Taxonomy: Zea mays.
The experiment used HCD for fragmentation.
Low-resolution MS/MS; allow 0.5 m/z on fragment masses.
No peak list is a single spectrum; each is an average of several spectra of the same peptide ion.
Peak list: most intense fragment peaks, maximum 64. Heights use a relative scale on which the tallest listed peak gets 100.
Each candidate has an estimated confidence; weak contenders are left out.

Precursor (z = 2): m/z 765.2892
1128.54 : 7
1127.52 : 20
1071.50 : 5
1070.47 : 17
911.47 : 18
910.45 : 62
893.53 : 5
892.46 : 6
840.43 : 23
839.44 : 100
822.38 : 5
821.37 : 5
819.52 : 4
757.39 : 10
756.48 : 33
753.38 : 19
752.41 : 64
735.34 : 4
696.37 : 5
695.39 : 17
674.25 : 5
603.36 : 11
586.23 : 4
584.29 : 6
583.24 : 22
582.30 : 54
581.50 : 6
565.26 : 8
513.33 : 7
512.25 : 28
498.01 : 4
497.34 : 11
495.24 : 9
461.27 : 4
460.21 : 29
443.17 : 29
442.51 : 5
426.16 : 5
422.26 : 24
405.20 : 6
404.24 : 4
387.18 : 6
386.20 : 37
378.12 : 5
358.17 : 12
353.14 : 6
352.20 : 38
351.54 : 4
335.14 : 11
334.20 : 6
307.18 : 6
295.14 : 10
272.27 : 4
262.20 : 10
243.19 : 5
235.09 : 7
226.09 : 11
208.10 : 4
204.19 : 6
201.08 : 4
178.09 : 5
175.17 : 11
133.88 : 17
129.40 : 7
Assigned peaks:
* 175.17 = y1
* 226.09 = b2-NH3
* 243.19 = b2
* 262.20 = y2
* 386.20 = b3-NH3
* 387.18 = b3-NH3 isotope
* 404.24 = y3-H2O
* 405.20 = y3-NH3
* 422.26 = y3
* 443.17 = b4-NH3
* 460.21 = b4
* 461.27 = b4 isotope
* 565.26 = y4-NH3
* 582.30 = y4
* 583.24 = y4 isotope
* 603.36 = b5-NH3
* 674.25 = b6-NH3
* 695.39 = y5
* 696.37 = y5 isotope
* 735.34 = y6-NH3
* 752.41 = y6
* 753.38 = y6 isotope
* 756.48 = p-H2O 2+
* 821.37 = y7-H2O
* 822.38 = y7-NH3
* 839.44 = y7
* 840.43 = y7 isotope
* 892.46 = y8-H2O
* 910.45 = y8
* 911.47 = y8 isotope
* 1070.47 = y9
* 1071.50 = y9 isotope
* 1127.52 = y10
* 1128.54 = y10 isotope
Peptide candidates:
  QNC(cam)GC(cam)ASGLC(cam)C(cam)SR (secure)
Calculated monoisotopic mass: 1528.5639 Da
Explained intensity: 73%
Cleavages seen: 11 of 12
Order not fixed by the main ion series: Q1-N2